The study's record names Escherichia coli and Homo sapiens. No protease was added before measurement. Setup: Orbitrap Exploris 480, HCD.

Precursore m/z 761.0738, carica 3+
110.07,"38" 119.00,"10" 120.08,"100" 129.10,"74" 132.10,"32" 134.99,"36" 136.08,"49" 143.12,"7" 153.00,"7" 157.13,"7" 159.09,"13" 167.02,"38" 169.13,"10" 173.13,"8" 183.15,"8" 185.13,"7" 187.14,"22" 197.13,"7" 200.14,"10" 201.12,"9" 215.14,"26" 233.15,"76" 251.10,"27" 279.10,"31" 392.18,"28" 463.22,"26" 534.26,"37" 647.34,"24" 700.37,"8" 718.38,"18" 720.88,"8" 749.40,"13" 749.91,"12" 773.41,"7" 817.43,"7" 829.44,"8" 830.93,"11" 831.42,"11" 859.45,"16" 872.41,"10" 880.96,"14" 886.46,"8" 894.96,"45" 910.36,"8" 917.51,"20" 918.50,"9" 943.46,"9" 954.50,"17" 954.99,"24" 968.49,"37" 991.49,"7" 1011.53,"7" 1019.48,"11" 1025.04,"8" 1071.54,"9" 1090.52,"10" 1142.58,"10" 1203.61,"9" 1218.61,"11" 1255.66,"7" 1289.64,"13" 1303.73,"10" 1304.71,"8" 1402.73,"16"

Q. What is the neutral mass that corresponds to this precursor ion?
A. 2280.200 Da, which is the difference m/z − 1.00728 multiplied by 3.

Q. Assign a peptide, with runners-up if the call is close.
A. {"DYLAALAKAPFAAHGYGAFLTL": "almost certain, 99%"}

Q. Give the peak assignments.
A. 132.10 (y1) | 233.15 (y2) | 279.10 (b2) | 392.18 (b3) | 463.22 (b4) | 534.26 (b5) | 647.34 (b6) | 718.38 (b7) | 917.51 (b9) | 720.88 (b14²⁺) | 749.40 (b15²⁺) | 830.93 (b16²⁺) | 859.45 (b17²⁺) | 894.96 (b18²⁺) | 968.49 (b19²⁺) | 1025.04 (b20²⁺) | 215.14 (y2-H2O) | 773.41 (y15-H2O²⁺) | 700.37 (b7-H2O) | 829.44 (b8-NH3) | 251.10 (a2) | 157.13 (internal LA-CO) | 185.13 (internal LA) | 200.14 (internal AK) | 110.07 (immonium H) | 120.08 (immonium F) | 136.08 (immonium Y)

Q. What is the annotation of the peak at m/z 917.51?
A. At m/z 917.51: b9, corresponding to the first 9 residues (DYLAALAKA), charge 1+.

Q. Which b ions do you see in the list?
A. b2, b3, b4, b5, b6, b7, b9, b14, b15, b16, b17, b18, b19 and b20.